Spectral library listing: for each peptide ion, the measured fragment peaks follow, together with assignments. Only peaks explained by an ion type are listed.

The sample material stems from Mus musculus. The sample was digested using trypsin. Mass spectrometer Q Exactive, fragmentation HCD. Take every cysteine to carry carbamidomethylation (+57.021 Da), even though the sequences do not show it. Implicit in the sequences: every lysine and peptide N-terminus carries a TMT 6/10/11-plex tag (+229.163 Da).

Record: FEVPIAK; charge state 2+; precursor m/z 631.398
• 102.055 25 <immonium E>
• 120.081 43 <immonium F>
• 183.149 59 <int. PI-CO>
• 197.128 21 <int. VP>
• 211.144 40 <int. PI>
• 230.170 1000 <tag ion>
• 282.181 26 <int. PIA>
• 349.243 116 <a1>
• 376.275 386 <y1>
• 377.238 213 <b1>
• 447.312 346 <y2>
• 478.286 178 <a2>
• 506.281 848 <b2>
• 560.397 79 <y3>
• 577.354 159 <a3>
• 605.349 386 <b3>
• 657.449 775 <y4>
• 702.402 54 <b4>
• 756.517 122 <y5>
• 787.487 19 <a5>
• 815.484 61 <b5>
• 867.548 20 <y6-H2O>
• 885.559 58 <y6>
• 886.524 52 <b6>
How sure: 99%